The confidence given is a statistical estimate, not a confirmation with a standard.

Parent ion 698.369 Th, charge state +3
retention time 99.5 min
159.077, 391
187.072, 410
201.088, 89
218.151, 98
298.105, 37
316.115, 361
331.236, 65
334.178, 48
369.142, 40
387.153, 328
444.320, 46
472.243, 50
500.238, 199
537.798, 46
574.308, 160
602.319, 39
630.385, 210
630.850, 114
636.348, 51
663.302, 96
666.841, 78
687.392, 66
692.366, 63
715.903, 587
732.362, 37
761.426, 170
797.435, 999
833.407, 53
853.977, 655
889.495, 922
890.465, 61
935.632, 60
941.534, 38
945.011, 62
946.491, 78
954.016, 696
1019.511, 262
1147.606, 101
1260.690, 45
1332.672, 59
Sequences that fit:
1. DAEALYGLLKEEMGEILAK 0.99
PTMs: none | Formula: C93H153N21O31S | Explained intensity: 99% | Bonds covered: 15 of 18 | Protein: Signal recognition particle receptor FtsY (ftsY, P10121) | Taxon: Escherichia coli | Order not fixed by the main ion series: D1-A2, G14-E15, A18-K19
Explained peaks:
159.077, 391 [a2+]
187.072, 410 [b2+]
201.088, 89 [internal-AE]
218.151, 98 [y2+]
298.105, 37 [b3-H2O+]
316.115, 361 [b3+]
331.236, 65 [y3+]
334.178, 48 [internal-LYG]
369.142, 40 [b4-H2O+]
387.153, 328 [b4+]
444.320, 46 [y4+]
472.243, 50 [a5+]
500.238, 199 [b5+]
537.798, 46 [b10++]
574.308, 160 [y10++]
602.319, 39 [b11++]
630.385, 210 [y6+]
630.850, 114 [y11++]
636.348, 51 [y17+++]
663.302, 96 [b6+]
666.841, 78 [b12++]
687.392, 66 [y12++]
692.366, 63 [p-H2O+++]
715.903, 587 [y13++]
732.362, 37 [b13++]
761.426, 170 [y7+]
797.435, 999 [y14++]
833.407, 53 [b8+]
853.977, 655 [y15++]
889.495, 922 [y16++]
890.465, 61 [y8+]
935.632, 60 [?]
941.534, 38 [?]
945.011, 62 [y17-H2O++]
946.491, 78 [b9+]
954.016, 696 [y17++]
1019.511, 262 [y9+]
1147.606, 101 [y10+]
1260.690, 45 [y11+]
1332.672, 59 [b12+]

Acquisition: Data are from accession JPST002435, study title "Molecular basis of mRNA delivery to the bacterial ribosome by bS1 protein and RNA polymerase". The biological material was derived from Escherichia coli. The study examines how the 30S ribosomal subunit is recruited to mRNAs by ribosomal protein bS1 and RNA polymerase, combining cryo-EM, single-molecule fluorescence and whole-cell cross-linking mass spectrometry. These runs are peptide size-exclusion fractions of one cross-linked E. coli sample enriched by RNA polymerase (RpoB) pull-down, each injected once or twice. Protease used: trypsin. Which instrument and fragmentation? Orbitrap Fusion Lumos and HCD.